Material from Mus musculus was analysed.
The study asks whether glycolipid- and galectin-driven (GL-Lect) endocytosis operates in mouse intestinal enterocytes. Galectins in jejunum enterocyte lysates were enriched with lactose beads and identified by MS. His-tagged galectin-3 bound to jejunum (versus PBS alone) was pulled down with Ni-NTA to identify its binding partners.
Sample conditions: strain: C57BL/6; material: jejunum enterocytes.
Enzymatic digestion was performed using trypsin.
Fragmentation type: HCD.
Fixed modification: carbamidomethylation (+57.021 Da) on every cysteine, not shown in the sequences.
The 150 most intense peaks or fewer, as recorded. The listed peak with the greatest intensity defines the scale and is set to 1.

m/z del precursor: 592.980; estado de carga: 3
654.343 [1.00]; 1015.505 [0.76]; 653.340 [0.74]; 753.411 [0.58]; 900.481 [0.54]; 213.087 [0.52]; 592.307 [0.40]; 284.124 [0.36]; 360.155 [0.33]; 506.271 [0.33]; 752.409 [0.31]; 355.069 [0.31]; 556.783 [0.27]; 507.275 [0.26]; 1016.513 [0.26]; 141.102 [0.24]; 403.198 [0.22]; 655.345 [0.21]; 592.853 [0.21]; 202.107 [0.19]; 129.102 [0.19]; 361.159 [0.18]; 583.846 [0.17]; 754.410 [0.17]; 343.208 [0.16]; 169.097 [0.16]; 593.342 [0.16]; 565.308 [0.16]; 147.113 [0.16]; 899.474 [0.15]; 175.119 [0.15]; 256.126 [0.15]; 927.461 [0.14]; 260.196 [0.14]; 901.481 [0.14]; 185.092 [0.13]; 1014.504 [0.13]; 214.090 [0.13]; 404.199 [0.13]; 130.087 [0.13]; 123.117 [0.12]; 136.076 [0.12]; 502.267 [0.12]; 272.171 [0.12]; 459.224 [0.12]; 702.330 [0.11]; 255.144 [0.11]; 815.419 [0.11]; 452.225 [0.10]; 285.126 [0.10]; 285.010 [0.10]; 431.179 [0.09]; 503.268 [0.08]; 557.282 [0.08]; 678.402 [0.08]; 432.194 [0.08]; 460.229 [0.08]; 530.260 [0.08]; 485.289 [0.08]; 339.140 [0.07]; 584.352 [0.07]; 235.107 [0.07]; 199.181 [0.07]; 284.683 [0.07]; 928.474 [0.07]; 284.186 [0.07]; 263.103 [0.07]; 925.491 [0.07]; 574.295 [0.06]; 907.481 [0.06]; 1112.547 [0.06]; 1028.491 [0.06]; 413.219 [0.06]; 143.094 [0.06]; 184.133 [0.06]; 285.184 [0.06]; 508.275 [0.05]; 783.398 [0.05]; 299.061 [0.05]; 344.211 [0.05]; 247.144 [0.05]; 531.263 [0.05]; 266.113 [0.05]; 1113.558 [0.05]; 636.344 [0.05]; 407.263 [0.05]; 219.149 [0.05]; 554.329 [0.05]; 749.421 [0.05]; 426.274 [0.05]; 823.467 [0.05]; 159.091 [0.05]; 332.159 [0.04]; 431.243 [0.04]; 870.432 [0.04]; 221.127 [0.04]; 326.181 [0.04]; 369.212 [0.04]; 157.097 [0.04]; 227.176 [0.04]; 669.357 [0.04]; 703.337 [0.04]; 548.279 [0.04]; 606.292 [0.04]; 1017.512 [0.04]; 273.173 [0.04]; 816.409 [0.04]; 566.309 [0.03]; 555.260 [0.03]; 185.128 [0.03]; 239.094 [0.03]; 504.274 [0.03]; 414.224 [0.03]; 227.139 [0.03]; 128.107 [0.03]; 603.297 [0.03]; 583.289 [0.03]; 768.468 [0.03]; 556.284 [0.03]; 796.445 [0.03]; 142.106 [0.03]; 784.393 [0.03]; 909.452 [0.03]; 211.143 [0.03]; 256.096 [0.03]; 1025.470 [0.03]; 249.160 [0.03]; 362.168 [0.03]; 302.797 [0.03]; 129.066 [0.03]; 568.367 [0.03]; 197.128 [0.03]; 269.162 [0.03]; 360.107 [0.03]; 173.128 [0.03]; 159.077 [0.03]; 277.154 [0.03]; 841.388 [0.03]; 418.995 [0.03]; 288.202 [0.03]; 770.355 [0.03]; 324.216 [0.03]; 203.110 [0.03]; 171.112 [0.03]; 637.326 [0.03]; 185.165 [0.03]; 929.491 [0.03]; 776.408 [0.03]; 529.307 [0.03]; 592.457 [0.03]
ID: SNHLLLATGSNDFFLK
Reliability: confident
Alternatives: nothing close
PTMs: none
Elemental formula: C81H125N21O24
Theoretical neutral mass: 1775.9206 Da
Organism: Mus musculus
Neutral mass: 1775.918 Da
Residues the ladder does not order: S1-H3, L6-A7
Peak annotations: 129.102 [y1-H2O] | 130.087 [y1-NH3] | 147.113 [y1] | 260.196 [y2] | 326.181 [y5-H2O(2+)] | 339.140 [b3] | 407.263 [y3] | 452.225 [b4] | 548.279 [b5-NH3] | 554.329 [y4] | 565.308 [b5] | 566.309 [b5 M+1] | 603.297 [b12-H2O(2+)] | 654.343 [y12-H2O(2+)] | 669.357 [y5] | 749.421 [b7] | 783.398 [y6] | 870.432 [y7] | 909.452 [y8-H2O] | 927.461 [y8] | 1028.491 [y9]
Probably co-isolated: APDFVFYAPR, charge 2, m/z 591.80; its peaks: 169.097 [b2] | 175.119 [y1] | 272.171 [y2] | 284.124 [b3] | 343.208 [y3] | 506.271 [y4] | 530.260 [b5] | 653.340 [y5] | 752.409 [y6] | 899.474 [y7] | 1014.504 [y8]